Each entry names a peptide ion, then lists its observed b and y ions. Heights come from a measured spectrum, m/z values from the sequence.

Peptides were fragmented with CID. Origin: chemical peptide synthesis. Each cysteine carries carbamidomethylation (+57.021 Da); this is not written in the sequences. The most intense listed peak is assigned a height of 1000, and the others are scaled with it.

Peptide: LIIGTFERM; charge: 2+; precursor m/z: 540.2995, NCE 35
227.18:490 b2; 306.16:40 y2; 340.26:120 b3
370.67:10 y6^2+; 397.28:50 b4; 427.22:650 y7^2+
435.20:90 y3; 465.77:1000 b8^2+; 483.76:60 y8^2+
498.33:90 b5; 582.27:170 y4; 645.40:40 b6
683.32:160 y5; 740.34:560 y6; 774.44:20 b7
853.42:1000 y7; 930.54:180 b8

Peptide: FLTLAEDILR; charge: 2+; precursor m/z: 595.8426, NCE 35
175.12:23 y1; 261.16:239 b2; 288.20:80 y2
362.21:216 b3; 401.29:68 y3; 415.24:34 y7^2+
465.77:193 y8^2+; 475.29:91 b4; 516.31:159 y4
522.31:23 y9^2+; 546.33:159 b5; 645.36:489 y5
675.37:57 b6; 716.39:739 y6; 790.40:45 b7
829.48:341 y7; 903.48:57 b8; 930.53:1000 y8
1016.57:80 b9; 1043.61:11 y9

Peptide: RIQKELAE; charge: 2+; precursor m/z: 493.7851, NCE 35
148.06:90 y1; 219.10:269 y2; 263.68:13 b4^2+
270.19:103 b2; 328.20:90 b5^2+; 332.18:77 y3
384.74:256 b6^2+; 398.25:1000 b3; 415.73:231 y7^2+
420.26:628 b7^2+; 461.22:51 y4; 526.35:244 b4
589.32:90 y5; 655.39:385 b5; 768.47:474 b6
830.46:26 y7; 839.51:128 b7

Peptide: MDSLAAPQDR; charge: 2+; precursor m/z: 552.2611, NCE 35
175.12:10 y1; 247.07:80 b2; 334.11:70 b3
418.20:10 y3; 429.23:210 y8^2+; 447.19:110 b4
515.26:1000 y4; 518.23:350 b5; 586.29:780 y5
589.27:380 b6; 657.33:620 y6; 770.42:60 y7
857.45:160 y8; 929.40:20 b9; 972.47:30 y9

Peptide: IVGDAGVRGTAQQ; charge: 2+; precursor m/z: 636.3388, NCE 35
213.16:171 b2; 270.18:57 b3; 275.14:86 y2
346.17:114 y3; 385.21:143 b4; 408.72:200 y8^2+
413.23:57 b9^2+; 444.24:29 y9^2+; 447.22:57 y4
456.25:200 b5; 463.76:29 b10^2+; 499.27:114 b11^2+
501.75:314 y10^2+; 504.24:286 y5; 513.27:286 b6
530.26:1000 y11^2+; 563.30:628 b12^2+; 579.80:514 y12^2+
612.34:343 b7; 660.34:743 y6; 759.41:114 y7
768.44:371 b8; 816.43:514 y8; 825.46:86 b9
887.47:428 y9; 926.51:371 b10; 997.54:543 b11
1002.50:114 y10; 1059.52:771 y11; 1125.60:857 b12

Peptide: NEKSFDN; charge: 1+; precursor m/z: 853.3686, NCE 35
244.09:10 b2; 372.19:100 b3; 459.22:150 b4
482.19:10 y4; 606.29:250 b5; 610.28:290 y5
721.32:1000 b6; 739.33:110 y6

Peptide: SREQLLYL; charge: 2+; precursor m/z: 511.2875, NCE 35
295.17:610 y2; 364.21:30 b6^2+; 408.25:60 y3
445.74:1000 b7^2+; 501.24:60 b4; 521.33:10 y4
614.33:110 b5; 649.39:20 y5; 727.41:750 b6
778.43:30 y6; 890.47:240 b7

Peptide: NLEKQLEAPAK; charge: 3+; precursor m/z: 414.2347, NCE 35
193.62:10 y4^2+; 228.13:210 b2; 258.14:10 y5^2+
315.20:100 y3; 357.18:20 b3; 363.71:50 b6^2+
386.24:190 y4; 428.23:50 b7^2+; 442.76:100 y8^2+
463.75:20 b8^2+; 485.27:20 b4; 507.28:1000 y9^2+
515.28:140 y5; 547.80:10 b10^2+; 563.83:100 y10^2+
613.33:40 b5; 628.37:50 y6